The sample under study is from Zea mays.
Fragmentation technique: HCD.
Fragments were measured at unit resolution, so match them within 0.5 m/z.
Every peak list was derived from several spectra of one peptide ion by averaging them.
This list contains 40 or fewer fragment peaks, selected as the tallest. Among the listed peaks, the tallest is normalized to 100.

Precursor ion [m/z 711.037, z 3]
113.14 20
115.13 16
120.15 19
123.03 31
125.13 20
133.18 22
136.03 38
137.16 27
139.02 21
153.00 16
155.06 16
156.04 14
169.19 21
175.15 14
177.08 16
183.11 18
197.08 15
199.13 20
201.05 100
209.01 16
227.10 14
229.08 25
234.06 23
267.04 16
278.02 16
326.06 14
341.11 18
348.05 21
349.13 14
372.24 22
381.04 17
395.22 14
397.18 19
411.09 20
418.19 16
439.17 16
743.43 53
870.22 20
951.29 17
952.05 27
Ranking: {"DLYN(deam)LLEHEFLPLDLASK": "90%"}
PTMs: deamidation on N4
Chemical formula: C99H151N21O31
Calculated mass: 2130.0885 Da
Matched intensity: 37%
Residues the ladder does not order: D1-L2, Y3-L11, P12-D14, L15-A16, S17-K18
Interpreted peaks: 201.05: a2 | 743.43: y7 | 136.03: imm Y | 952.05: y16(2+) | 229.08: b2 | 234.06: y2 | 372.24: y7(2+) | 120.15: imm F | 418.19: y4